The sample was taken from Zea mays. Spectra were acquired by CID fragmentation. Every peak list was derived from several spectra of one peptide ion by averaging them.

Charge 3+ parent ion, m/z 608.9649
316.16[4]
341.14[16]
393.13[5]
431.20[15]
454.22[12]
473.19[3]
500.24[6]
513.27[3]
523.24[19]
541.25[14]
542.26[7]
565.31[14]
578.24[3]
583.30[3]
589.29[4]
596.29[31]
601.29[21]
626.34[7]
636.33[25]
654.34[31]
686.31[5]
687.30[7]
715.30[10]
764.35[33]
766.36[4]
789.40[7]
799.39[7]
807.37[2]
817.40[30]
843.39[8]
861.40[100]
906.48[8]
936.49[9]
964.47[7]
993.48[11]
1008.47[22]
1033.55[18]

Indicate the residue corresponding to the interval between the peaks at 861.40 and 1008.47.
Subtraction gives 147.07, which matches the residue mass of phenylalanine (F) (147.07).

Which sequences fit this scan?
PGADLSIYFPYTESHK
Estimated probability: 0.99

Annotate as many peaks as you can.
b4 = 341.14, y7(2+) = 431.20, b5 = 454.22, y4 = 500.24, a6 = 513.27, b6-H2O = 523.24, b6 = 541.25, b6 isotope = 542.26, internal PYTES = 578.24, y5 = 601.29, a7 = 626.34, b7-H2O = 636.33, b7 = 654.34, internal PYTESH = 715.30, y6 = 764.35, a8 = 789.40, b8-H2O = 799.39, b8 = 817.40, y7-H2O = 843.39, y7 = 861.40, b9 = 964.47, y8 = 1008.47